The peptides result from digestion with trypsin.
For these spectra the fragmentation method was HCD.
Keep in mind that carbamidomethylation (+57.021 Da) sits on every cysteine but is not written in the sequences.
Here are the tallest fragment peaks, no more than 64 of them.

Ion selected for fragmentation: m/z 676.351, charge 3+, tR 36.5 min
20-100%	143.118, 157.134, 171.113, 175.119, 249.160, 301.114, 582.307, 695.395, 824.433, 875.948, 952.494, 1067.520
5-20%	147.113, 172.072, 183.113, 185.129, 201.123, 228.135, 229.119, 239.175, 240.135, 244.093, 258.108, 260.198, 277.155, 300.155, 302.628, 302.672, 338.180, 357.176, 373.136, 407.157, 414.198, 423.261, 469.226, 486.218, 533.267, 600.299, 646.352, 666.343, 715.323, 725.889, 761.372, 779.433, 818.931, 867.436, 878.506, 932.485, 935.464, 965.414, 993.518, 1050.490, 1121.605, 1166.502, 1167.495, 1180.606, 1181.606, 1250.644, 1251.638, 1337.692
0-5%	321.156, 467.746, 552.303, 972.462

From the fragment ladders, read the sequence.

In neutral form, the 3+ precursor at m/z 676.351 has a mass of 2026.031 Da.

The y series is read from the C-terminus and starts from water plus a proton (19.018):
y1 147.113: +128.095 = K
y2 260.198: +113.085 = L/I
y3 423.261: +163.063 = Y
y4 552.303: +129.042 = E
y5 666.343: +114.040 = N
y6 779.433: +113.090 = L/I
y7 878.506: +99.073 = V
y8 993.518: +115.012 = D
y9 1121.605: +128.087 = K
y10 1250.644: +129.039 = E
y11 1337.692: +87.048 = S
Last y -> MH+ (whole peptide): 689.35 = a gap (residues unknown)

Result: <gap 689.35>SEKDVLNEYLK, incomplete where a mass is shown. Each L may be isoleucine.

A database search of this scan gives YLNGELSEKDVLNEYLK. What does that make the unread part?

YLNGEL accounts for the 689.35 gap (calc. 689.338).
The peptide's calculated mass is 2026.026 Da.

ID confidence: secure
Peak labels: a2 at 249.160; internal-NGE at 301.114; y15²⁺ at 875.948; y1 at 147.113; y6 at 779.433; y2 at 260.198; y8 at 993.518; b2 at 277.155; y11 at 1337.692; y5 at 666.343; y3 at 423.261; y14²⁺ at 818.931; internal-LNE at 357.176; internal-GEL at 300.155; y9 at 1121.605; y12²⁺ at 725.889; y16²⁺ at 932.485; y10 at 1250.644; internal-NEY at 407.157; y15-NH3²⁺ at 867.436; internal-LNGE at 414.198; y7 at 878.506; y4 at 552.303
Apparently also in the isolation window: VALDQEILMYR, 2+, precursor 675.86. Ions: b2 at 171.113; y1 at 175.119; y2 at 338.180; y3 at 469.226; y4 at 582.307; y5 at 695.395; y6 at 824.433; y7 at 952.494; y8 at 1067.520; y9 at 1180.606; y10 at 1251.638